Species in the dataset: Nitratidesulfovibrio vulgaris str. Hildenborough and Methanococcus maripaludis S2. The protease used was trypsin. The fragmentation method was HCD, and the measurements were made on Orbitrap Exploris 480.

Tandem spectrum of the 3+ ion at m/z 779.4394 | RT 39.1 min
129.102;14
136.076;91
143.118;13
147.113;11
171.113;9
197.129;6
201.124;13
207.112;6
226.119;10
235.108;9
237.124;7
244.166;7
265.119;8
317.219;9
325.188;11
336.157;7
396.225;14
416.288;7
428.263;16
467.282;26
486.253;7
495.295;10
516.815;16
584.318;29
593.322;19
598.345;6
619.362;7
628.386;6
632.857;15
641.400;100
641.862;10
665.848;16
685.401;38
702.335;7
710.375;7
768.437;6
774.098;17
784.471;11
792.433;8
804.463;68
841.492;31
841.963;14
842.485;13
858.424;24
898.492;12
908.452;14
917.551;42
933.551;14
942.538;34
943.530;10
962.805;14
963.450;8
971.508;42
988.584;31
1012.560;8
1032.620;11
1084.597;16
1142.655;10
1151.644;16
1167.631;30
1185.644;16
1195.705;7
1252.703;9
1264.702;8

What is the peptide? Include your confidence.
GIVSKEEDILTYALYPQVAVK
Confidence: 90%

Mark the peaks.
641.400 y6
136.076 imm(Y)
804.463 y7
971.508 b9
917.551 y8
988.584 y9
1167.631 b11-H2O
584.318 b11-H2O^2
858.424 b8
593.322 b11^2
665.848 b12-H2O^2
1185.644 b11
1151.644 y10
1084.597 b10
396.225 internal PQVA
129.102 y1-H2O
143.118 a2
325.188 internal PQV
147.113 y1
495.295 internal PQVAV
226.119 internal PQ
317.219 y3
1252.703 y11
235.108 internal YA
171.113 b2
265.119 internal TY
237.124 internal TY-CO
416.288 y4
710.375 b13^2
336.157 internal TYA
486.253 b9^2
207.112 internal YA-CO

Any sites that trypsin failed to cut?
1; cleavage was missed after K5.